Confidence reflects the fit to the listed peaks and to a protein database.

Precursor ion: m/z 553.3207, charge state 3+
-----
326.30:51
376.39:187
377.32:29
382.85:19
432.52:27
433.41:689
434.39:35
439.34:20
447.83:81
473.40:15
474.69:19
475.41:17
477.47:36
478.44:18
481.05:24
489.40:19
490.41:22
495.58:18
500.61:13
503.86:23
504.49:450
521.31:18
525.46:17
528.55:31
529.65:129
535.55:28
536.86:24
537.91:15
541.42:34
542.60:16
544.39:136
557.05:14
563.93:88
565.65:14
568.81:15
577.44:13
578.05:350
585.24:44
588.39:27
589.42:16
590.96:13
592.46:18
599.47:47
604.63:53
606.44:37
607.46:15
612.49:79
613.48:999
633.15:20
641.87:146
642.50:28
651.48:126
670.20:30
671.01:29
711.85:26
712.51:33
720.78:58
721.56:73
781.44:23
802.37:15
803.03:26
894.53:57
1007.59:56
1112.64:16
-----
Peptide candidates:
#1 SHTDQLVLIFAGK[TMT6plex] - 0.99
Monoisotopic mass: 1656.9402 Da
Cleavages seen: 6 of 12
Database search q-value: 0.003
Protein: Ubiquilin-1 (UBQLN1, Q9UMX0)
Measured neutral mass: 1656.940 Da
Stretches of unproven order: S1-V7
Annotated peaks:
-----
326.30:51 [unknown]
376.39:187 [y1]
377.32:29 [y1 isotope]
382.85:19 [unknown]
432.52:27 [unknown]
433.41:689 [y2]
434.39:35 [y2 isotope]
439.34:20 [unknown]
447.83:81 [b8^2+]
473.40:15 [unknown]
474.69:19 [unknown]
475.41:17 [unknown]
477.47:36 [unknown]
478.44:18 [unknown]
481.05:24 [unknown]
489.40:19 [unknown]
490.41:22 [unknown]
495.58:18 [unknown]
500.61:13 [unknown]
503.86:23 [unknown]
504.49:450 [y3 or b9^2+]
521.31:18 [unknown]
525.46:17 [unknown]
528.55:31 [unknown]
529.65:129 [unknown]
535.55:28 [unknown]
536.86:24 [unknown]
537.91:15 [unknown]
541.42:34 [unknown]
542.60:16 [unknown]
544.39:136 [unknown]
557.05:14 [unknown]
563.93:88 [unknown]
565.65:14 [unknown]
568.81:15 [unknown]
577.44:13 [unknown]
578.05:350 [b10^2+]
585.24:44 [unknown]
588.39:27 [unknown]
589.42:16 [unknown]
590.96:13 [unknown]
592.46:18 [unknown]
599.47:47 [unknown]
604.63:53 [unknown]
606.44:37 [unknown]
607.46:15 [unknown]
612.49:79 [unknown]
613.48:999 [b11^2+]
633.15:20 [unknown]
641.87:146 [b12^2+]
642.50:28 [unknown]
651.48:126 [y4]
670.20:30 [unknown]
671.01:29 [unknown]
711.85:26 [unknown]
712.51:33 [unknown]
720.78:58 [unknown]
721.56:73 [unknown]
781.44:23 [b7]
802.37:15 [unknown]
803.03:26 [unknown]
894.53:57 [b8]
1007.59:56 [b9]
1112.64:16 [unknown]
-----

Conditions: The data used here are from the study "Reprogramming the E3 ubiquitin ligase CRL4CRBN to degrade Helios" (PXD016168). Source species: Homo sapiens. Recorded for this sample: run type: fraction series; strain: Jurkat; material: cells; health: T-cell acute lymphoblastic leukemia cell line; time: 4 hours; tmt channels: vehicle (DMSO) x3, ALV1 1 µM, ALV2 1 µM; fraction: 15. Digestion protease: trypsin. Data were collected with CID fragmentation on Orbitrap Fusion Lumos. Low-resolution MS/MS; allow 0.5 m/z on fragment masses.